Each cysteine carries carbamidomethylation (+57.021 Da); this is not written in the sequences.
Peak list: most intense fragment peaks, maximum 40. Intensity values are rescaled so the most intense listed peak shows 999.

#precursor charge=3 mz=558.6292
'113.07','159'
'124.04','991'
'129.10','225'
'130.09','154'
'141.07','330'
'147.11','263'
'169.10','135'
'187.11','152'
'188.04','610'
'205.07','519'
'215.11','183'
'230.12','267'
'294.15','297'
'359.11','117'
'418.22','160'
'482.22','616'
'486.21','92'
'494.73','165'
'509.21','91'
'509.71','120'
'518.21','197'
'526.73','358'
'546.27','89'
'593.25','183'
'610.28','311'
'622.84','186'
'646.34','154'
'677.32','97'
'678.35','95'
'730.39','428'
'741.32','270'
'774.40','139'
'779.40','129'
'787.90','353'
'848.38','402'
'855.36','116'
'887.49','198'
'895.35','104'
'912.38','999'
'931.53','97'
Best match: VDSQNQAHHQLIQR 0.90
Modified residues: none
Formula: C69H112N26O23
Explained intensity: 13%
Protein match: GNAT family N-acetyltransferase (RAK27_07090, A0AAW9JY39)
Protein's organism: Carnobacterium maltaromaticum
Precursor neutral mass: 1672.866 Da
Order taken from the database: S3-Q4, N5-A7, H8-R14
Matched peaks: 187.11 -> a2 | 215.11 -> b2 | 622.84 -> y10++ | 730.39 -> y12++ | 787.90 -> y13++ | 931.53 -> y7
Probably co-isolated: GM[Oxidation]GNMQGMM[Oxidation]K (2+, m/z 558.73): 147.11 -> y1 | 205.07 -> b2 | 294.15 -> y2 | 482.22 -> y4 | 610.28 -> y5 | 741.32 -> y6 | 912.38 -> y8

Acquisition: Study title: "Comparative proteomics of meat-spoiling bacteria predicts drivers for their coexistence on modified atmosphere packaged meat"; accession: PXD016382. Experimental condition: material: bacterial cells; medium: meat simulation medium; time: exponential growth phase. enzyme=trypsin. These are HCD spectra acquired on Q Exactive HF-X.